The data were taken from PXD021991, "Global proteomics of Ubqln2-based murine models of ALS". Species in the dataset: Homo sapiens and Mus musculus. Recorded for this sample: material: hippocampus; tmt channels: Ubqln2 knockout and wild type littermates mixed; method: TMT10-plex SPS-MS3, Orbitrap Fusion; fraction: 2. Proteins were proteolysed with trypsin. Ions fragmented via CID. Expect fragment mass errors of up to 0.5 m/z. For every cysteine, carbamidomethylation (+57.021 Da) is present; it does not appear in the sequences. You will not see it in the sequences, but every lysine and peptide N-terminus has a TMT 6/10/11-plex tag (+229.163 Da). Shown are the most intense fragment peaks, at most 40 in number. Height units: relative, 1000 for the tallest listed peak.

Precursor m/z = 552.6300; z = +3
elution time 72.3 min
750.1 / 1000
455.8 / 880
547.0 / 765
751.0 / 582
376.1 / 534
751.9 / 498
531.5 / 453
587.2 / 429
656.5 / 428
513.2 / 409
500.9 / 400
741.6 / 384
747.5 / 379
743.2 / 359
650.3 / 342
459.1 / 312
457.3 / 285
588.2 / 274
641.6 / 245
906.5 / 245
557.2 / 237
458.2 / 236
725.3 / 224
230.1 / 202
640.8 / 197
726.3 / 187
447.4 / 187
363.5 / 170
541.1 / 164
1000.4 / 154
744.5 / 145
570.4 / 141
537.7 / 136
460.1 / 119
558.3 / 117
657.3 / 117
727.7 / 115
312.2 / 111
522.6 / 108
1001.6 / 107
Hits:
* DLVVSYYQFHR (99%)
Molecular formula: C75[13C]4H115N18[15N]O20
Precursor mass error: +0.7 ppm
Backbone bonds with an ion: 8 of 10
Explained peaks: 312.2 = y2 | 459.1 = y3 | 587.2 = y4 | 750.1 = y5 | 376.1 = y5++ | 457.3 = y6++ | 1000.4 = y7 | 500.9 = y7++ | 557.2 = b3 | 743.2 = b5 | 906.5 = b6 | 741.6 = b10++ | 541.1 = y8-H2O++ | 725.3 = b5-H2O | 656.5 = y10++ or b4 | 460.1 = y3 isotope | 558.3 = b3 isotope | 751.0 = y5 isotope